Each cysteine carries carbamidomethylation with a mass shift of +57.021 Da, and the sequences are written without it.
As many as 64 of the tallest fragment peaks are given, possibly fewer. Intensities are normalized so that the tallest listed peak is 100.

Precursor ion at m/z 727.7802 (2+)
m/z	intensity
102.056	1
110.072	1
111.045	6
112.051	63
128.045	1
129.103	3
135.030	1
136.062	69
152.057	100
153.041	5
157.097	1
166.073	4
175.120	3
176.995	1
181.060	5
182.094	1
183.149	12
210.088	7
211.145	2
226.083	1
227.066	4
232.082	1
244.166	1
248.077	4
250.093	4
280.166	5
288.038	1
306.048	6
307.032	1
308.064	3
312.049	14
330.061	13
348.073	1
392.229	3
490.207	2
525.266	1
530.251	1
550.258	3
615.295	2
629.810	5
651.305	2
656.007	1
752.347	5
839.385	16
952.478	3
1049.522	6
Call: S(ph)AS(ph)PISTTSSSNR
Match confidence: 90%
Modifications: phosphorylation on S1 and phosphorylation on S3; Molecular formula: C50H89N17O29P2; Theoretical neutral mass: 1453.5487 Da; Backbone bonds with an ion: 7 of 12; Protein match: Uncharacterized protein (NCU00388, Q7RYS2); Protein positions: 1547-1559; Species: Neurospora crassa; Neutral mass: 1453.546 Da; Order not fixed by the main ion series: S1-S3, S9-N12
Fragment ions:
| m/z | ion |
|---|---|
| 175.120 | y(1) |
| 550.258 | y(5) |
| 651.305 | y(6) |
| 752.347 | y(7) |
| 839.385 | y(8) |
| 952.478 | y(9) |
| 1049.522 | y(10) |
| 525.266 | y(10)²⁺ |
| 308.064 | b(3)-H3PO4 |

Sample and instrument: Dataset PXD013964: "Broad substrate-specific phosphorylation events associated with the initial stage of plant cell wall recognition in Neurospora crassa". The biological source of the sample is Neurospora crassa. The digesting enzyme was trypsin. Mass spectrometer used: Q Exactive.